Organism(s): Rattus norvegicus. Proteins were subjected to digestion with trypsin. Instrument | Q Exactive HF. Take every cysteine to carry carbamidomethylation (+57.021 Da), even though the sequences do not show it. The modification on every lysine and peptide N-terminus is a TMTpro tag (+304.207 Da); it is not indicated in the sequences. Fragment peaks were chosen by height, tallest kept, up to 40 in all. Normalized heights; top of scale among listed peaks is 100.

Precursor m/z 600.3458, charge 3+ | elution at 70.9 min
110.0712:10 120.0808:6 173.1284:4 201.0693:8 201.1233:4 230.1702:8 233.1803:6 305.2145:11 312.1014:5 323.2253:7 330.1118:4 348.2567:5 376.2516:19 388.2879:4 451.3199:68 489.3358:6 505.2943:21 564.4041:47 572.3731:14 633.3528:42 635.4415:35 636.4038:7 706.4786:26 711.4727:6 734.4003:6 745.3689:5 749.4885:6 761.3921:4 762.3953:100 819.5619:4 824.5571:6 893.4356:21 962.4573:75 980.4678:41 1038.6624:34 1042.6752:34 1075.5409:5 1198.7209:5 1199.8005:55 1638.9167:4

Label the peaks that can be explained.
{"173.1284": "SL-CO internal", "201.1233": "SL internal", "305.2145": "whole tag", "348.2567": "a1", "376.2516": "b1", "451.3199": "y1", "505.2943": "b2", "564.4041": "y2", "633.3528": "b3", "635.4415": "y3", "706.4786": "y4", "734.4003": "a4", "745.3689": "b4-NH3", "762.3953": "b4", "819.5619": "y5", "893.4356": "b5", "962.4573": "b6-H2O", "980.4678": "b6", "1075.5409": "b7-H2O"}

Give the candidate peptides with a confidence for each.
AEQEMSLAALK
Posterior probability: 0.99

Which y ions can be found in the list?
y1, y2, y3, y4 and y5.

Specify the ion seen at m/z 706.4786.
m/z 706.4786 is due to y4, that is, the last 4 residues (AALK), charge 1+.

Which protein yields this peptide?
5'-(N(7)-methylguanosine 5'-triphospho)-[mRNA] hydrolase (Dcp1a, D4AE80), residues 27 to 37; it is shared, with other genes numbering 1.